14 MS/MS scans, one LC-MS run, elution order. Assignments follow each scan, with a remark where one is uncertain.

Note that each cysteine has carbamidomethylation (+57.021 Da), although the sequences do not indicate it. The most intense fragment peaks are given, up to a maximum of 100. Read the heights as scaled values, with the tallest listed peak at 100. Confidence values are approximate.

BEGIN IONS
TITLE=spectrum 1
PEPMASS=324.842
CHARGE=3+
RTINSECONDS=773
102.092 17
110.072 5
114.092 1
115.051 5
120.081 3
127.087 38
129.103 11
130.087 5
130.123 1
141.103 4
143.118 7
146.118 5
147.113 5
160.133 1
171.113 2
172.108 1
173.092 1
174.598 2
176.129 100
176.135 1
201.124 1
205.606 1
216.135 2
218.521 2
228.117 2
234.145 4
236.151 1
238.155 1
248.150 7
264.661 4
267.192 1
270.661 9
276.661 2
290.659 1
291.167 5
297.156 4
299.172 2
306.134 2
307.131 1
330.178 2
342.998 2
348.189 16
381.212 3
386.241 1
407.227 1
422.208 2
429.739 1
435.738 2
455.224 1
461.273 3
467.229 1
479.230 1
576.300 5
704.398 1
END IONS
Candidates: no confident match

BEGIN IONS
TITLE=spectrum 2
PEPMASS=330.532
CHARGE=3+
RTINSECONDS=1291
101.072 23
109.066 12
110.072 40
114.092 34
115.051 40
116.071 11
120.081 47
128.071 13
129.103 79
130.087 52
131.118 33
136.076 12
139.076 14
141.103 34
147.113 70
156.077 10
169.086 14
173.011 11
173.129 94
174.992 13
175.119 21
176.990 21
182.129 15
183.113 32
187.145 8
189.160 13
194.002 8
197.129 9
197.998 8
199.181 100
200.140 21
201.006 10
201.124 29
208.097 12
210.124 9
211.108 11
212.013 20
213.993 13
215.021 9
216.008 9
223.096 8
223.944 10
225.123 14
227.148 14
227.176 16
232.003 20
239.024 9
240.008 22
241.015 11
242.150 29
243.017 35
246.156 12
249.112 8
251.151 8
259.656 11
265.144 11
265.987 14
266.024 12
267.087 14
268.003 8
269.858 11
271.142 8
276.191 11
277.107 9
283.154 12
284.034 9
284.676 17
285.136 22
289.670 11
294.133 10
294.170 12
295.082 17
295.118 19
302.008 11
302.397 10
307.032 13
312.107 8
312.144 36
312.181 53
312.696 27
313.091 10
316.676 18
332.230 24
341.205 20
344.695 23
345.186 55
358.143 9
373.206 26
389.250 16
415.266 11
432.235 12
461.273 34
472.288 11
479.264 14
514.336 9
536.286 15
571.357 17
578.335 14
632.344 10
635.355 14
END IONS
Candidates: {"LLQVM[Oxidation]K[GG]K": 0.75}
Peaks accounted for:
147.113 y1
389.250 y2
536.286 y3
635.355 y4
227.176 b2
129.103 y1-18
130.087 y1-17
472.288 y3-64
571.357 y4-64
199.181 a2
101.072 immonium Q

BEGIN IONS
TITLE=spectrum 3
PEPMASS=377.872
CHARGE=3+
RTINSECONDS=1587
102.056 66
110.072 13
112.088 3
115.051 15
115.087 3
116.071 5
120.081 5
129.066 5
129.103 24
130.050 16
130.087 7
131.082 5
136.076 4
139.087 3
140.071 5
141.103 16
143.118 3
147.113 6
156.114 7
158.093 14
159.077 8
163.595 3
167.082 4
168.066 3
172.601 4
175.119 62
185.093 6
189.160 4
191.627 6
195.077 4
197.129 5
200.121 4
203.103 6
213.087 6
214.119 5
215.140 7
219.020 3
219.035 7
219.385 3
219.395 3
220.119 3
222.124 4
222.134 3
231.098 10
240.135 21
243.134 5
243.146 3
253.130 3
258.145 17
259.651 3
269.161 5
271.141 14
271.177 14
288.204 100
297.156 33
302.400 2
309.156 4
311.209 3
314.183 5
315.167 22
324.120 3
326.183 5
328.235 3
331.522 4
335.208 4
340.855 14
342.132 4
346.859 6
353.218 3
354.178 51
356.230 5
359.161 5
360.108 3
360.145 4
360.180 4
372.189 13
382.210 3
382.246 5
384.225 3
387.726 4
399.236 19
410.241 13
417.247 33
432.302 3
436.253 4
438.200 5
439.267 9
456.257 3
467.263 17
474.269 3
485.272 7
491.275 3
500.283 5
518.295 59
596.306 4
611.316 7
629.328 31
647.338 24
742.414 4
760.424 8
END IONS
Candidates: {"EK[GG]IETELR": 0.98}
Elemental formula: C47H82N14O18
Peaks accounted for:
175.119 y1
288.204 y2
417.247 y3
518.295 y4
259.651 y4^2
647.338 y5
760.424 y6
372.189 b2
485.272 b3
158.093 y1-17
271.177 y2-17
399.236 y3-18
200.121 y3-18^2
500.283 y4-18
629.328 y5-18
315.167 y5-18^2
742.414 y6-18
354.178 b2-18
467.263 b3-18
596.306 b4-18
102.056 a1
203.103 ET-28 internal
213.087 ET-18 internal
215.140 IE-28 internal
231.098 ET internal
243.134 IE internal
328.235 K[GG]I-28 internal
356.230 K[GG]I internal
112.088 immonium R-17

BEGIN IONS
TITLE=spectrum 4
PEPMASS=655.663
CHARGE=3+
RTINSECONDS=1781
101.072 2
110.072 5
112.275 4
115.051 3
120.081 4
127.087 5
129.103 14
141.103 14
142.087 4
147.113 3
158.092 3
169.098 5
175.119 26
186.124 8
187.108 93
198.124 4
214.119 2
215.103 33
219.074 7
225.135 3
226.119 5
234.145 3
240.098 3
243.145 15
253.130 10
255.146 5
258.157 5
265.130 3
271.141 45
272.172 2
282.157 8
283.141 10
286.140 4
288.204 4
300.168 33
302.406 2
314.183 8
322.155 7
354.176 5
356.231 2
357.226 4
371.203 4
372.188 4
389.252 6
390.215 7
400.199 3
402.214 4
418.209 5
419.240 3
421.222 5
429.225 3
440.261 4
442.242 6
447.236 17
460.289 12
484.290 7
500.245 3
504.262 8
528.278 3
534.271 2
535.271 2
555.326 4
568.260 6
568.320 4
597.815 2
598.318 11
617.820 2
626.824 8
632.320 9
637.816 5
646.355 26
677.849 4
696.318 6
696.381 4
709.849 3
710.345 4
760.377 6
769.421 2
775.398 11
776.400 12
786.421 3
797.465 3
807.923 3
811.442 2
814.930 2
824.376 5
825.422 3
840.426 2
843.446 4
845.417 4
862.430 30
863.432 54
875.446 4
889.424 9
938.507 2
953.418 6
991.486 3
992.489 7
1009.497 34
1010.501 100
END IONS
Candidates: not identified

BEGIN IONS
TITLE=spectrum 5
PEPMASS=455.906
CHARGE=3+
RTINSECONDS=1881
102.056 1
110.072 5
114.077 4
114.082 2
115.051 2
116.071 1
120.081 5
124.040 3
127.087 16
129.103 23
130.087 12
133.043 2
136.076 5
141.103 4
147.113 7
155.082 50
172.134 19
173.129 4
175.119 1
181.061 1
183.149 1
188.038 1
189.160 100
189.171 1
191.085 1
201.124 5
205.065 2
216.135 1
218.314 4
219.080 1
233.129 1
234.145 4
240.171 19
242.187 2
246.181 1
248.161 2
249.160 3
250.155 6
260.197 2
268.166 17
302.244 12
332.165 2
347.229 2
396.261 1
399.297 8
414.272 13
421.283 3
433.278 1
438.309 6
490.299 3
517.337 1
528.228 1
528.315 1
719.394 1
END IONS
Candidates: {"GM[Oxidation]SLK[GG]SDAVLSK": 0.80}
Peaks accounted for:
147.113 y1
234.145 y2
347.229 y3
517.337 y5
719.394 y7
205.065 b2
129.103 y1-18
130.087 y1-17
216.135 y2-18

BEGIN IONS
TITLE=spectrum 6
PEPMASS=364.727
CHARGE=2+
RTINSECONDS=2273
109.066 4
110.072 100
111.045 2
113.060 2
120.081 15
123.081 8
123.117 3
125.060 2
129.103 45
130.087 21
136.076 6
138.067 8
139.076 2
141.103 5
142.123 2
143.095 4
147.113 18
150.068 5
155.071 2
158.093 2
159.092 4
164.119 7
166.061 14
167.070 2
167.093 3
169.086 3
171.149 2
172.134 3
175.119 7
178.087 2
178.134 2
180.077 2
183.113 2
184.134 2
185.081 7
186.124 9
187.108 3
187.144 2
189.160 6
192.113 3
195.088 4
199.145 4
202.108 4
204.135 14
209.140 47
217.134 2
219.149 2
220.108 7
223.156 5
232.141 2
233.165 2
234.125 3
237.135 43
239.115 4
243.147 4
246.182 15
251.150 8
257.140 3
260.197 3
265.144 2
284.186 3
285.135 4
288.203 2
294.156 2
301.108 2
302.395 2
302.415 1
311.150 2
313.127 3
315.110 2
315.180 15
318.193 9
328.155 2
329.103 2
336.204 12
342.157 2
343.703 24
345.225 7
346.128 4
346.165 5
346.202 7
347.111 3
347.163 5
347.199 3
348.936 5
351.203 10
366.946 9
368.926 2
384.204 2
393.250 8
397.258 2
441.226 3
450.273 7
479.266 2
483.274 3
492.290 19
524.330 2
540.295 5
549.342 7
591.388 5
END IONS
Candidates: not identified

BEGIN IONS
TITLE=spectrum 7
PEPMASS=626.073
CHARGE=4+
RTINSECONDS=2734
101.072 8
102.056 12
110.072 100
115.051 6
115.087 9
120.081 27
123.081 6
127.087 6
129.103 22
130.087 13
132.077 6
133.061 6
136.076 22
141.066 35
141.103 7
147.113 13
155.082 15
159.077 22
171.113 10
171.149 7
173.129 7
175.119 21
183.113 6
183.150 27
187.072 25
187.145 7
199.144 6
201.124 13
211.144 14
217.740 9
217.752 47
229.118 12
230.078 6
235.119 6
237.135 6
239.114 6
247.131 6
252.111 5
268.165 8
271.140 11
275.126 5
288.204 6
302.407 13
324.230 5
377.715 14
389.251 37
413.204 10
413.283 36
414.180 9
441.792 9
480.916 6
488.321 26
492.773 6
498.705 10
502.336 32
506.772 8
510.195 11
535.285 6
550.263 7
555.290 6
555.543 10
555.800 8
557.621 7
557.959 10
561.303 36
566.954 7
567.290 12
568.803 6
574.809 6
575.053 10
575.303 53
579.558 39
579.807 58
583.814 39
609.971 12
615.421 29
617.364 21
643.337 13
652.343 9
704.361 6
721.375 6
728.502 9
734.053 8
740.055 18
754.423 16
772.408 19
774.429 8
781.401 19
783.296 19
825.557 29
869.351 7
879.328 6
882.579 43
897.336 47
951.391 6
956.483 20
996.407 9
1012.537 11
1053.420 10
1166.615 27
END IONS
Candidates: unassigned

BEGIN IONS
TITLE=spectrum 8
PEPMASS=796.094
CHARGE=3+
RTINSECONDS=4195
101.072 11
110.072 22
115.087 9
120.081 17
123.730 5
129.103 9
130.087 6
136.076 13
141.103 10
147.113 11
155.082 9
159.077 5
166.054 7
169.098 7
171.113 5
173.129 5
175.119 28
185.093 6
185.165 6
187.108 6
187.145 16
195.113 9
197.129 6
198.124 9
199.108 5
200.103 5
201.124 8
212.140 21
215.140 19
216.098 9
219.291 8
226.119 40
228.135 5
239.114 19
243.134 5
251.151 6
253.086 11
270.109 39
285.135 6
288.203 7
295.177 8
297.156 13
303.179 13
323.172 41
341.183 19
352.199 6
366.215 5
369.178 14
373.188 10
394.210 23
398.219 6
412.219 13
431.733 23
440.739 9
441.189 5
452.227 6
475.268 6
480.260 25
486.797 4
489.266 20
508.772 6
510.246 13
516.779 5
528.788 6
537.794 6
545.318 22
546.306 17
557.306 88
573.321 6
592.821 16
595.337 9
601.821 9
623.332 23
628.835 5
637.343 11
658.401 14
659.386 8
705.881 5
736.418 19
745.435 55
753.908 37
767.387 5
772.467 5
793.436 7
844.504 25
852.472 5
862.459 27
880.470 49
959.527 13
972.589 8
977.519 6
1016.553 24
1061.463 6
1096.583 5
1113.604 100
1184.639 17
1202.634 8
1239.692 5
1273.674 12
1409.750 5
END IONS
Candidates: no peptide assigned

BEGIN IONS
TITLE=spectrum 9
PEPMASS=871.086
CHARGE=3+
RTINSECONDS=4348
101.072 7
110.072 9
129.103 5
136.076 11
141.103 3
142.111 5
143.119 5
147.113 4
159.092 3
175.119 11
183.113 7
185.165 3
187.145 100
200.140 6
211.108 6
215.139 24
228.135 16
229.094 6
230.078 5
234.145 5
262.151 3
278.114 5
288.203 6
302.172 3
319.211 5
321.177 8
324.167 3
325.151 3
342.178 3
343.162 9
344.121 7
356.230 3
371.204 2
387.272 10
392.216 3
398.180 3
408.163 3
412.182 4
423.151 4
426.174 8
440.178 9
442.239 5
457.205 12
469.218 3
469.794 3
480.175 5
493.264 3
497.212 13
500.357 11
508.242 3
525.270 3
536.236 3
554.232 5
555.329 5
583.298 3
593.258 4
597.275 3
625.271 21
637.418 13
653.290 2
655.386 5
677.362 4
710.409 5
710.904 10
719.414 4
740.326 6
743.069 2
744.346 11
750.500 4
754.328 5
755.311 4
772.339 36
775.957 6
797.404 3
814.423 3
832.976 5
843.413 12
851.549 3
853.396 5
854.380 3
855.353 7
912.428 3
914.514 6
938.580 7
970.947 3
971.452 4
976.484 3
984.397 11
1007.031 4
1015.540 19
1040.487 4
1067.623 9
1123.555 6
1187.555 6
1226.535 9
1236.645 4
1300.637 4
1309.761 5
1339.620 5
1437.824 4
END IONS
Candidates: unidentified

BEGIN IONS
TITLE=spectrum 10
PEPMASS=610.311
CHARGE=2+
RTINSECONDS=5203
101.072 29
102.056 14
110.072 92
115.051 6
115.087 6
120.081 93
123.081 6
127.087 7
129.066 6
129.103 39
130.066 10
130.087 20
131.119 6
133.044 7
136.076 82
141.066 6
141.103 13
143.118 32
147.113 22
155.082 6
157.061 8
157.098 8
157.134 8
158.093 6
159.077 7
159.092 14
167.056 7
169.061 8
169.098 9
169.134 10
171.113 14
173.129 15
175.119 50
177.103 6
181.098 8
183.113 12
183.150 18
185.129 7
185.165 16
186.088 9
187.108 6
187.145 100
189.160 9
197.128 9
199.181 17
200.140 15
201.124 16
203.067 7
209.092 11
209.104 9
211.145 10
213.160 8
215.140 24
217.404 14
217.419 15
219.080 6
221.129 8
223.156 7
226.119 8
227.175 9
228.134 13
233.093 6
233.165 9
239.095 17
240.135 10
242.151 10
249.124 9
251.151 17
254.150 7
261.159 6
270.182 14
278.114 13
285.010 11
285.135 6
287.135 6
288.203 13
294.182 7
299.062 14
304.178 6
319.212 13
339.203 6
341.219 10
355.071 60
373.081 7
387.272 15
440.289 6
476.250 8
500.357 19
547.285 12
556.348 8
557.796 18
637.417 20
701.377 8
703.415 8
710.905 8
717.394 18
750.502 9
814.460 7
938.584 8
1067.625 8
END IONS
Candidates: unassigned

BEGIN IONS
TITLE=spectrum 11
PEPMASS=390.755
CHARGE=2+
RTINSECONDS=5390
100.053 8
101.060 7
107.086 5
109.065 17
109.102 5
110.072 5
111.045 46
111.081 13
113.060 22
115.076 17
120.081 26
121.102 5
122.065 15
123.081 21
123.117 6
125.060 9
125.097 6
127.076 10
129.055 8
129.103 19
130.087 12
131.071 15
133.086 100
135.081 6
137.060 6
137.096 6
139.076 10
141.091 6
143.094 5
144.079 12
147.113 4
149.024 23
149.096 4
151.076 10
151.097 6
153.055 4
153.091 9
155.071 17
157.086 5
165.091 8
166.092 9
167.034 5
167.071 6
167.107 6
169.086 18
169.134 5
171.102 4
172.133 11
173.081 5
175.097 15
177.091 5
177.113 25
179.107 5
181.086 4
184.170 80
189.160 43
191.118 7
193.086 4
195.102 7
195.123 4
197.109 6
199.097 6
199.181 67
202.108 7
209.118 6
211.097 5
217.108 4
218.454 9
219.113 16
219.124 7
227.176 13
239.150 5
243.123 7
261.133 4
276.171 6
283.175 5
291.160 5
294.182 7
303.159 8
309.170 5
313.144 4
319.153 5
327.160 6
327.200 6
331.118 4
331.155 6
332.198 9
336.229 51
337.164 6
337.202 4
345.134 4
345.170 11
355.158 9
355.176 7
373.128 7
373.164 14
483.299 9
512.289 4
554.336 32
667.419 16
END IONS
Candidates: unassigned

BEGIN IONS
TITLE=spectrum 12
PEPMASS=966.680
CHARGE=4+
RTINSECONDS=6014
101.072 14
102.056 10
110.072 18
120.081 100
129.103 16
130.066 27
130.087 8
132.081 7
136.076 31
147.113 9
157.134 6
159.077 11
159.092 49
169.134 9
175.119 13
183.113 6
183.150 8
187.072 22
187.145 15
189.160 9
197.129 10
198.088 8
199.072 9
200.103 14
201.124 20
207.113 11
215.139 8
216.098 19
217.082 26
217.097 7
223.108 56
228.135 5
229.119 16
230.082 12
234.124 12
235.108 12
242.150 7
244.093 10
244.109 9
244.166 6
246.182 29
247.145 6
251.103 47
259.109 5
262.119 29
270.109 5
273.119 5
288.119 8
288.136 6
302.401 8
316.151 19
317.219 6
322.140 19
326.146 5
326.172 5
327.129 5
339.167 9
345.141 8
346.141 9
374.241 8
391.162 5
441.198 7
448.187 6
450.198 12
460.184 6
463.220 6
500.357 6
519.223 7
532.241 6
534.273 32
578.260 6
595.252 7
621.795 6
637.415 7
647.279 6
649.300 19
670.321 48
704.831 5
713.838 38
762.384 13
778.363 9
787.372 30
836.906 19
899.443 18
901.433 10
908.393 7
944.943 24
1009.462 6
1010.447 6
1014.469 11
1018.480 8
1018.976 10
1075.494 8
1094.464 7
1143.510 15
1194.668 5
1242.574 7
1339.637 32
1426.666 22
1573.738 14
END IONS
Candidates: no confident match

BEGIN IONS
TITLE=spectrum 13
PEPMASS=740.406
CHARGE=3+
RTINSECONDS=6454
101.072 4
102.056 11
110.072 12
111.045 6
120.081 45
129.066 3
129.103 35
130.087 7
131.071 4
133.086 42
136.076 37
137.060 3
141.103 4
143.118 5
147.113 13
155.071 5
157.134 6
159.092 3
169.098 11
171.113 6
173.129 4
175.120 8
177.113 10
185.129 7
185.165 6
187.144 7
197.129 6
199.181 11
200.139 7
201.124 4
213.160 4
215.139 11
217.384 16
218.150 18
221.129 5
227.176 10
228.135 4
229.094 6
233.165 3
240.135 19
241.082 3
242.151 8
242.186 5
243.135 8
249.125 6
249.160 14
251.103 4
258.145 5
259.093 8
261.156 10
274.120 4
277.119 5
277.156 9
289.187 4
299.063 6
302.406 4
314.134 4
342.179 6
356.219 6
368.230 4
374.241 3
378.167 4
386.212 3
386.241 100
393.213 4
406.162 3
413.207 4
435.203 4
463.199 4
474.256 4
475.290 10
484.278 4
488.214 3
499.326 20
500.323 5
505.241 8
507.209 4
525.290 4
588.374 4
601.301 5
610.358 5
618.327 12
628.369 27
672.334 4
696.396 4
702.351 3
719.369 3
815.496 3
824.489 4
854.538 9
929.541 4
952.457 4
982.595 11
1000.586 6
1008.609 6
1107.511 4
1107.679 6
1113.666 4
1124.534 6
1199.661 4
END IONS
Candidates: {"LYNNITFEELGALLEIPAAK": 0.99}
Elemental formula: C103H163N23O31
Peaks accounted for:
147.113 y1
218.150 y2
289.187 y3
386.241 y4
499.326 y5
628.369 y6
854.538 y8
982.595 y10
277.156 b2
505.241 b4
618.327 b5
719.369 b6
1124.534 b9
129.103 y1-18
130.087 y1-17
200.139 y2-18
201.124 y2-17
368.230 y4-18
610.358 y6-18
488.214 b4-17
601.301 b5-17
702.351 b6-17
1107.511 b9-17
249.160 a2
101.072 GA-28 internal
129.066 GA internal
141.103 PA-28 internal
143.118 LG-28 internal
157.134 AL-28 internal
169.098 PA internal
171.113 LG internal
185.129 AL internal
187.144 IT-28 internal
197.129 IT-18 internal
199.181 LL-28 internal
215.139 IT internal
221.129 TF-28 internal
227.176 LL internal
228.135 NI internal
229.094 NN internal
240.135 PAA internal
241.082 EE-18 internal
242.151 LGA internal
243.135 EL internal
249.125 TF internal
259.093 EE internal
277.119 FE internal
342.179 NNI internal
356.219 LLE internal
378.167 TFE internal
406.162 FEE internal
507.209 TFEE internal
102.056 immonium E
120.081 immonium F
136.076 immonium Y

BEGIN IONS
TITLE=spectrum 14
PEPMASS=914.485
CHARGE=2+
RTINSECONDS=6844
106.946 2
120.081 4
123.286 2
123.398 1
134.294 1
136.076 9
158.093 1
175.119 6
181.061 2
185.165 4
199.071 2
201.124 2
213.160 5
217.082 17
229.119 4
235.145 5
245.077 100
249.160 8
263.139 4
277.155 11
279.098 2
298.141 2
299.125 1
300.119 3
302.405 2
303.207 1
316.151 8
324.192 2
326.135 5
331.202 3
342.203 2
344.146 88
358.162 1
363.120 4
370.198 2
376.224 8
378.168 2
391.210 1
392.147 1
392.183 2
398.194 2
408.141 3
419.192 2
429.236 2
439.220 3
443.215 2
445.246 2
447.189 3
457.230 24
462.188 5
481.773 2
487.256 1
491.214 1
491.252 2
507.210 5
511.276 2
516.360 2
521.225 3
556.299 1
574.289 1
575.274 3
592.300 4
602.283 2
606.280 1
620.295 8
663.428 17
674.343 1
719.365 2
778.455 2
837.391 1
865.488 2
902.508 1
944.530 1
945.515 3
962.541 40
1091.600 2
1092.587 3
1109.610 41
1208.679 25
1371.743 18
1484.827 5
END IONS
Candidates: no confident match

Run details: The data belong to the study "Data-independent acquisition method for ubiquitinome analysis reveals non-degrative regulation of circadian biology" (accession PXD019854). Sample organism: Homo sapiens. Sample details: strain: U2OS; material: cells; treatment: MG132 (proteasome inhibitor); dose: 10 µM; time: 4 h; medium: DMEM with 10% fetal bovine serum; extract: diGly (K-ε-GG) antibody enrichment; fraction: pool P2. Enzymatic digestion was performed using trypsin. Run on Q Exactive, fragmented with HCD.